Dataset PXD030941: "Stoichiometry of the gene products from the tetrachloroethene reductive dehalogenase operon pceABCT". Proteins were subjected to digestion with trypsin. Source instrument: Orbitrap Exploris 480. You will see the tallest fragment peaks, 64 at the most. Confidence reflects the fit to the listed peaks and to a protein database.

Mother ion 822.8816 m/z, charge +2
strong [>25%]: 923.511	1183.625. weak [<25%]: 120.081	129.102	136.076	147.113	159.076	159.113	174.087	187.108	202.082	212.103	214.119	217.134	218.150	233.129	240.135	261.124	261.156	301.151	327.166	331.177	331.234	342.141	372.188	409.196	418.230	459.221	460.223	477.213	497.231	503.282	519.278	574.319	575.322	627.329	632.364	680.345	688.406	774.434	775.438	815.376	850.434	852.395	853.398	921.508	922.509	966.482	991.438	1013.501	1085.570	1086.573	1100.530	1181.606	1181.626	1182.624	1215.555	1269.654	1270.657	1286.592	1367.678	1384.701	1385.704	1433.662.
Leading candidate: GGPFADSYSMLTGVDK
Confidence: strong, 90%
Next best: none in contention
PTMs: none
Chemical formula: C72H109N17O25S
Monoisotopic mass: 1643.7501 Da
Explained intensity: 16%
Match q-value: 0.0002
Residues the ladder does not order: G1-P3, S9-M10, G13-D15
Annotated peaks: {"Imm-F": 120.081, "y(1)-18": 129.102, "Imm-Y": 136.076, "y(1)": 147.113, "b(3)": 212.103, "y(4)": 418.230, "y(5)": 519.278, "y(6)": 632.364, "y(8)": 850.434, "y(9)": 1013.501, "y(10)": 1100.530, "y(11)": 1215.555, "y(12)": 1286.592, "y(13)": 1433.662}